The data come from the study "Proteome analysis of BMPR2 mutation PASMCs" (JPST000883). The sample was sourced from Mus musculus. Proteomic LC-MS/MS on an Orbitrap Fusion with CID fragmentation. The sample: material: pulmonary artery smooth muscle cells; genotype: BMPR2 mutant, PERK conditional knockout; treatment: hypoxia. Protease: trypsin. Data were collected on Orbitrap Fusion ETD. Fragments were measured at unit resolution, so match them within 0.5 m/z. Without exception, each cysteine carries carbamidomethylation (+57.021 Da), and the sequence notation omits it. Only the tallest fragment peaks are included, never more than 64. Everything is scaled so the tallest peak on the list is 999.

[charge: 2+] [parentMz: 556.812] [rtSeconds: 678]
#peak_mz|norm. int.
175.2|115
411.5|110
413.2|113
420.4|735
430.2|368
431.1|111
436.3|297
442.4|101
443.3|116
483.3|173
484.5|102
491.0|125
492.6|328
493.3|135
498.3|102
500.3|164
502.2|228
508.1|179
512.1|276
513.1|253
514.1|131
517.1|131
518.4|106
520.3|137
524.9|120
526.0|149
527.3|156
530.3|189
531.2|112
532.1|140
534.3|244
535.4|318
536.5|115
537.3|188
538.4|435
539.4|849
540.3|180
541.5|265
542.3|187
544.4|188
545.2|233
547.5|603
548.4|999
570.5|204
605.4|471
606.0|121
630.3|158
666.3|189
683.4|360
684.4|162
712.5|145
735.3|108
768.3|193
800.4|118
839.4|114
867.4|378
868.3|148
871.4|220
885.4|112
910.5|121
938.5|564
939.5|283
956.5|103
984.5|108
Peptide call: SGERQPLVAR (99%)
PTMs: none; Chemical formula: C46H81N17O15; Matched intensity: 30%; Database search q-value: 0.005; From protein: Solute carrier family 15 member 3 (Slc15a3, Q8BPX9); Residues: 13-22; Organism: Mus musculus; Observed mass: 1111.609 Da
Assigned peaks: 175.2 = y1; 683.4 = y6; 839.4 = y7; 420.4 = y7++; 430.2 = b4; 768.3 = b7; 867.4 = b8; 938.5 = b9; 413.2 = b4-NH3; 910.5 = a9; 547.5 = parent-H2O++; 431.1 = b4 13C; 684.4 = y6 13C; 868.3 = b8 13C; 939.5 = b9 13C